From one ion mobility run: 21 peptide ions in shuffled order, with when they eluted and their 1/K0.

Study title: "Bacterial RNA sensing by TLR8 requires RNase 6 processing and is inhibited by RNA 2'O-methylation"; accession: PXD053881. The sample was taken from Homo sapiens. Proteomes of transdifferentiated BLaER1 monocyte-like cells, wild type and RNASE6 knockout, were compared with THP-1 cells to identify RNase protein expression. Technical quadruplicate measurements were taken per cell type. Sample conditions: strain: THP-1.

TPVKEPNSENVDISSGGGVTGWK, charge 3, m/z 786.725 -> 1/K0 0.906, RT 45.5 min
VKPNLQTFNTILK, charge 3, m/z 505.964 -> 1/K0 0.754, RT 56.9 min
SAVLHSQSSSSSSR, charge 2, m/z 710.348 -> 1/K0 0.964, RT 2.8 min
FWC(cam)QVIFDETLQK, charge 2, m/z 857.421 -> 1/K0 1.087, RT 81.0 min
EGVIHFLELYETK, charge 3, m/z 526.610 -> 1/K0 0.802, RT 74.1 min
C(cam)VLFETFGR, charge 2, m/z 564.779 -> 1/K0 0.866, RT 63.7 min
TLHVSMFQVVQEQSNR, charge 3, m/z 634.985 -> 1/K0 0.843, RT 58.4 min
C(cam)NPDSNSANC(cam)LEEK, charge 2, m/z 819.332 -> 1/K0 1.003, RT 12.2 min
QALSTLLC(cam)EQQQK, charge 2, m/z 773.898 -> 1/K0 1.007, RT 46.2 min
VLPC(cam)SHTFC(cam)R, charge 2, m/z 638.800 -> 1/K0 0.949, RT 17.9 min
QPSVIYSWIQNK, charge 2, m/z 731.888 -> 1/K0 0.988, RT 68.2 min
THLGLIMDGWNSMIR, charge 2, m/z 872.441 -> 1/K0 1.097, RT 78.3 min
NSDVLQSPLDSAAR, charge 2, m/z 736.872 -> 1/K0 1.004, RT 45.6 min
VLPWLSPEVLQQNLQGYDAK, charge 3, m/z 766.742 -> 1/K0 0.931, RT 88.1 min
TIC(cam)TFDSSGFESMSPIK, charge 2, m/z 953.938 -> 1/K0 1.107, RT 73.8 min
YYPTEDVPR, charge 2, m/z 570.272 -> 1/K0 0.921, RT 27.8 min
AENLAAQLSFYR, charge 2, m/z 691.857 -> 1/K0 0.964, RT 66.1 min
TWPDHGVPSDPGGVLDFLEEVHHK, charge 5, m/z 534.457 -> 1/K0 0.837, RT 80.5 min
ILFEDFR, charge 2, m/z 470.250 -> 1/K0 0.825, RT 63.2 min
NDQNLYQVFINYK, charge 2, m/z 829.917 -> 1/K0 1.057, RT 76.4 min
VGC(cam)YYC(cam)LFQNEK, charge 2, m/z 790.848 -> 1/K0 1.033, RT 57.8 min